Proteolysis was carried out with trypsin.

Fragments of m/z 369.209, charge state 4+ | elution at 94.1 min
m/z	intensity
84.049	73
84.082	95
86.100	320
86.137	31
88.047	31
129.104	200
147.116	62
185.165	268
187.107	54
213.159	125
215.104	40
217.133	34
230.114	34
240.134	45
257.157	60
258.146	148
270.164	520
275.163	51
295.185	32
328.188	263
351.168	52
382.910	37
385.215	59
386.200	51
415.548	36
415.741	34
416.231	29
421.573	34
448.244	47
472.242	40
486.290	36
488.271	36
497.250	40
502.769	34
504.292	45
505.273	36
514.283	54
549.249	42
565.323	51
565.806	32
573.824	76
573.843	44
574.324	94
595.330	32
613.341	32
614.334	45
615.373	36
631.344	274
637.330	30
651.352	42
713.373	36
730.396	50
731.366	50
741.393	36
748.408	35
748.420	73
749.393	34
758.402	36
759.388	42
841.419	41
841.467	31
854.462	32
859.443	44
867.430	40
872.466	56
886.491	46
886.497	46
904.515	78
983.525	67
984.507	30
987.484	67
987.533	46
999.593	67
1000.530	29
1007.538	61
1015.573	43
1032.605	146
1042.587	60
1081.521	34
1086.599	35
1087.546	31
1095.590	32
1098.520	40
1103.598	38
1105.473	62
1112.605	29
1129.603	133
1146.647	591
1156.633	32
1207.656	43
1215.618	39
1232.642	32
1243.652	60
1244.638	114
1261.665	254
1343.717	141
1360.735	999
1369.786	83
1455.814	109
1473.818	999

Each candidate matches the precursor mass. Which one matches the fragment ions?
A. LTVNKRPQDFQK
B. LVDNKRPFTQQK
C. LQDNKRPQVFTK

Candidate B.

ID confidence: 99%
Fragment matches: imm(K-17) = 84.082, y(1)-18 = 129.104, y(1) = 147.116, a(2) = 185.165, b(2) = 213.159, internal-VD = 215.104, internal-TQ = 230.114, y(2)-17 = 258.146, b(7)^3+ = 275.163, b(3) = 328.188, y(3)-17 = 386.200, y(9)-17^2+ = 565.323, y(9)^2+ = 573.824, y(9)^2+ iso1 = 574.324, y(10)^2+ = 631.344, y(5) = 651.352, y(6)-18 = 730.396, y(6)-17 = 731.366, y(6) = 748.408, y(7)-18 = 886.491, y(7) = 904.515, y(8)-17 = 1015.573, y(8) = 1032.605, y(9)-17 = 1129.603, y(9) = 1146.647, y(10)-18 = 1243.652, y(10)-17 = 1244.638, y(10) = 1261.665, y(11)-17 = 1343.717, y(11) = 1360.735, parent = 1473.818